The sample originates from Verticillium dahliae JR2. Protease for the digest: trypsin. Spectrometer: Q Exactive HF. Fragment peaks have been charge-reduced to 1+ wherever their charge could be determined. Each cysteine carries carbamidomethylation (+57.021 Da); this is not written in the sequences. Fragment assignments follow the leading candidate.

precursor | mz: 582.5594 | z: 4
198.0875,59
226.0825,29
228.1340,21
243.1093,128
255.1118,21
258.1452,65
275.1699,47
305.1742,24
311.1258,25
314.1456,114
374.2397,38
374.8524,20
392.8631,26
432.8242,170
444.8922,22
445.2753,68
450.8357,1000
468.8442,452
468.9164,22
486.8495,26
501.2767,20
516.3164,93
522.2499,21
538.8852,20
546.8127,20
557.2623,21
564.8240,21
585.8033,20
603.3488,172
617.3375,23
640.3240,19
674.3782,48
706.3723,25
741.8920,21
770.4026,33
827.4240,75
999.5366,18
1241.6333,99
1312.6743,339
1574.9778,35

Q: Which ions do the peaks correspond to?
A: 226.0825 (b2-NH3), 228.1340 (internal VQ), 243.1093 (b2), 258.1452 (y2-NH3), 275.1699 (y2), 314.1456 (b3), 374.2397 (y3), 445.2753 (y4), 516.3164 (y5), 585.8033 (b11++), 603.3488 (y6), 674.3782 (y7), 706.3723 (b14++), 741.8920 (b15++), 770.4026 (b16++), 827.4240 (b17++), 1241.6333 (b12), 1312.6743 (b13)

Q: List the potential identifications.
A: NQAILIGHHGEAAVAGNASAAVQK (confidence 99%)

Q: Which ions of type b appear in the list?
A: b2, b3, b11, b12, b13, b14, b15, b16 and b17.

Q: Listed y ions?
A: y2, y3, y4, y5, y6 and y7.